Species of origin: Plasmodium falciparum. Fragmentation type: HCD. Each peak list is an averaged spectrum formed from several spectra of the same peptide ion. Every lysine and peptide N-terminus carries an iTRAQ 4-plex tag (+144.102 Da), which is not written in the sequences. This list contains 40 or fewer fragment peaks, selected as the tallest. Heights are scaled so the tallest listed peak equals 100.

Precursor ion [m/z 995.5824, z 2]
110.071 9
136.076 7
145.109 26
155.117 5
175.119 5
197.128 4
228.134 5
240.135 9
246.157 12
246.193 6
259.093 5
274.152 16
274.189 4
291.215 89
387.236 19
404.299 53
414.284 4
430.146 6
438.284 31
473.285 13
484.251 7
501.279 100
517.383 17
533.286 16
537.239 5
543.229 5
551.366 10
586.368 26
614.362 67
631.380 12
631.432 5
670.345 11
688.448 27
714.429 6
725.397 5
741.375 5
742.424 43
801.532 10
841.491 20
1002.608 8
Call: EINLQVFSNLGNIIK [high]
Formula: C85[13C]6H152N22[15N]2O25
Calculated monoisotopic mass: 1989.1502 Da
Share of listed intensity explained: 79%
Backbone bonds with an ion: 13 of 14
Peak assignments: 145.109 (cleaved tag), 228.134 (internal-IN), 246.157 (a1+), 274.152 (b1+), 274.189 (y1-NH3+), 291.215 (y1+), 387.236 (b2+), 404.299 (y2+), 473.285 (a3+), 484.251 (b3-NH3+), 501.279 (b3+), 517.383 (y3+), 586.368 (a4+), 614.362 (b4+), 631.432 (y4+), 688.448 (y5+), 714.429 (a5+), 725.397 (b5-NH3+), 742.424 (b5+), 801.532 (y6+), 841.491 (b6+), 1002.608 (y8+)